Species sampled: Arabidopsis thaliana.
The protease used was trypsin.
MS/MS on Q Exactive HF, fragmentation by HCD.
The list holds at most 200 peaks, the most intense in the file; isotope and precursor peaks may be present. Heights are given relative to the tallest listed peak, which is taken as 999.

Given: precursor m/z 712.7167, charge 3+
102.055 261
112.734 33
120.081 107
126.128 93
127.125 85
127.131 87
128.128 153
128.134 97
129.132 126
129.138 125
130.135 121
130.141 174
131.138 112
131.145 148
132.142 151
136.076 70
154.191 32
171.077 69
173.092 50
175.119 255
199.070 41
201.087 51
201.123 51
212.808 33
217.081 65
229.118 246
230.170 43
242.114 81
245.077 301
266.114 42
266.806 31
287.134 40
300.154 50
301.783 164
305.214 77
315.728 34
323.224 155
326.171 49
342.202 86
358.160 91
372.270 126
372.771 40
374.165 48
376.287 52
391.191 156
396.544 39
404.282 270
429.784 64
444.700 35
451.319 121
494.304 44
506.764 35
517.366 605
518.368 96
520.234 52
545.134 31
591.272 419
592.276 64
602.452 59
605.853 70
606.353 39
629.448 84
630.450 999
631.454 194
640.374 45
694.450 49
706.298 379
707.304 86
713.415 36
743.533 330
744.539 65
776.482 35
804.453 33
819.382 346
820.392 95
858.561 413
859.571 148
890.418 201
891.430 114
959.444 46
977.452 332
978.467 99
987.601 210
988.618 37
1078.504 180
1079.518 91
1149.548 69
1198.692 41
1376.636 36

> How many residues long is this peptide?
17 residues long.

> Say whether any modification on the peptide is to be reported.
Yes, modified as follows: a TMTpro tag on the N-terminus.

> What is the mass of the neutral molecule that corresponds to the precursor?
A neutral mass of 2135.128 Da follows from (m/z − 1.00728) × 3.

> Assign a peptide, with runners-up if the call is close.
{"(+304.21)-VLLLDEATSALDAESER": "99%"}

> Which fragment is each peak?
| m/z | ion |
|---|---|
| 102.06 | immonium E |
| 126.13 | reporter |
| 127.13 | reporter |
| 127.13 | reporter |
| 128.13 | reporter |
| 128.13 | reporter |
| 129.13 | reporter |
| 129.14 | reporter |
| 130.14 | reporter |
| 130.14 | reporter |
| 131.14 | reporter |
| 131.15 | reporter |
| 132.14 | reporter |
| 173.09 | internal AT |
| 175.12 | y1 |
| 199.07 | internal ES-H2O |
| 201.09 | internal EA |
| 201.12 | internal LD-CO |
| 217.08 | internal ES |
| 229.12 | internal LD |
| 245.08 | internal DE |
| 287.13 | y2-NH3 |
| 300.15 | internal ALD |
| 305.21 | whole tag |
| 342.20 | internal LLD |
| 358.16 | internal LDE |
| 374.17 | y3-NH3 |
| 376.29 | a1 |
| 391.19 | y3 |
| 404.28 | b1 |
| 517.37 | b2 |
| 518.37 | b2+i |
| 520.23 | y4 |
| 591.27 | y5 |
| 592.28 | y5+i |
| 602.45 | a3 |
| 630.45 | b3 |
| 631.45 | b3+i |
| 706.30 | y6 |
| 707.30 | y6+i |
| 743.53 | b4 |
| 744.54 | b4+i |
| 819.38 | y7 |
| 820.39 | y7+i |
| 858.56 | b5 |
| 859.57 | b5+i |
| 890.42 | y8 |
| 959.44 | y9-H2O |
| 977.45 | y9 |
| 987.60 | b6 |
| 1078.50 | y10 |

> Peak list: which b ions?
b1, b2, b3, b4, b5 and b6.

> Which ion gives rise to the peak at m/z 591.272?
m/z 591.272: y5, the last 5 residues (AESER), charge 1+.

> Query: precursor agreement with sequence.
Calculation gives m/z 712.7167, hence an error of 0.0 ppm.